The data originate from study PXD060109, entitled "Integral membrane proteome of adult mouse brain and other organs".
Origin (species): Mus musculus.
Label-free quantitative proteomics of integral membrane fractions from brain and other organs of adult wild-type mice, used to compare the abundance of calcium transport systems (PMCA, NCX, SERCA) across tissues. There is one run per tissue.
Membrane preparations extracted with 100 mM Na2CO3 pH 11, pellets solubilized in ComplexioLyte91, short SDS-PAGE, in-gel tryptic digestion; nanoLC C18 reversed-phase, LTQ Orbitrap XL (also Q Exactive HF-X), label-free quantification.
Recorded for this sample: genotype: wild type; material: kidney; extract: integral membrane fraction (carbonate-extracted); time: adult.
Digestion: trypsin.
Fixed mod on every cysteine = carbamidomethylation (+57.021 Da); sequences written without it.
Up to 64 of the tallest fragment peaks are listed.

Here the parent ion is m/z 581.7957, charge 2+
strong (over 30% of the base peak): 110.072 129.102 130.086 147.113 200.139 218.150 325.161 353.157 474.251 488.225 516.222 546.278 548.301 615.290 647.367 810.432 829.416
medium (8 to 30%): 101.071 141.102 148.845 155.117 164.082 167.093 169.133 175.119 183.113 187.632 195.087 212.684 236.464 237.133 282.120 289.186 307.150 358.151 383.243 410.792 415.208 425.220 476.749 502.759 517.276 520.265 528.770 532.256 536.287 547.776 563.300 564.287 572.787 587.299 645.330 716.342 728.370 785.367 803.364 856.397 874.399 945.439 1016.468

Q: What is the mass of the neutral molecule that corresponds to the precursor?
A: From (m/z − 1.00728) × 2 we get 1161.577 Da.

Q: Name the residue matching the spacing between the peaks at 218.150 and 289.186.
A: Subtraction gives 71.036, which matches the residue mass of alanine (A) (71.037).

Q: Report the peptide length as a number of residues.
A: It contains 12 residues.

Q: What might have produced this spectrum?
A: ASGHYVTSAAAK
Assignment confidence: high, 99%

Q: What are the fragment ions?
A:
  110.072 imm. H
  129.102 y1-H2O
  130.086 y1-NH3
  147.113 y1
  167.093 int. GH-CO
  195.087 int. GH
  200.139 y2-H2O
  218.150 y2
  282.120 int. SGH
  289.186 y3
  325.161 a4
  353.157 b4
  358.151 int. GHY
  474.251 y9++
  488.225 a5
  502.759 y10++
  516.222 b5
  546.278 y11++
  548.301 y6
  572.787 prec-H2O++
  615.290 b6
  647.367 y7
  716.342 b7
  785.367 b8-H2O
  803.364 b8
  810.432 y8
  856.397 b9-H2O
  874.399 b9
  945.439 b10
  1016.468 b11

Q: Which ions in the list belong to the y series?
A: y1, y2, y3, y6, y7, y8, y9, y10 and y11.

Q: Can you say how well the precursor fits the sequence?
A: Error -0.9 ppm vs. calculated m/z 581.7962.

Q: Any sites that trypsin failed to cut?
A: Zero missed sites.

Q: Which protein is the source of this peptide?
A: Cordon-bleu protein-like 1 (Cobll1, Q3UMF0), residues 957 to 968.